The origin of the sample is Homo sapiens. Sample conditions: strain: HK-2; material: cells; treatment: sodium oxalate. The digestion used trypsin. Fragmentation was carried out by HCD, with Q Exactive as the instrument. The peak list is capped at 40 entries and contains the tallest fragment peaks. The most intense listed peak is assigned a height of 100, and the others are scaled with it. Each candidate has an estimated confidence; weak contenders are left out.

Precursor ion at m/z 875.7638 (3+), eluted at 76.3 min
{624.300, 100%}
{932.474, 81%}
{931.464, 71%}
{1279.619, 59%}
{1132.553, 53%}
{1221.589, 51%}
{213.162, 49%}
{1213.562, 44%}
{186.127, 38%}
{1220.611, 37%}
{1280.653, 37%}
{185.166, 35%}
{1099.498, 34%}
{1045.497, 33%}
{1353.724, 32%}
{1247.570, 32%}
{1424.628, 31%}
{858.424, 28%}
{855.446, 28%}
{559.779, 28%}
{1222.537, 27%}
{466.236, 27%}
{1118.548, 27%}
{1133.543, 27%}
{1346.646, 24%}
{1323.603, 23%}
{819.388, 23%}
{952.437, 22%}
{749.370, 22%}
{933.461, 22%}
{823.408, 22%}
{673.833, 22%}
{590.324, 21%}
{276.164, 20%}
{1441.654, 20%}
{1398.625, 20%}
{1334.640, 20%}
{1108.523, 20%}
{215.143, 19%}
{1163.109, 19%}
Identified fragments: 276.164 = y2, 466.236 = y7^2, 559.779 = b9^2, 590.324 = y4, 624.300 = b10^2, 673.833 = b11^2, 819.388 = b7, 931.464 = y7, 932.474 = b8, 952.437 = b16-NH3^2, 1045.497 = y8, 1118.548 = b9, 1132.553 = y9, 1247.570 = b10, 1279.619 = y10, 1346.646 = b11
Peptide matches:
1) TTHLHNDLWEVFSNPEDWKEK | strong, 90%
Mods: none
Theoretical neutral mass: 2624.2296 Da
Precursor error: +15.2 ppm
Bonds covered: 10 of 20
Protein's organism: Homo sapiens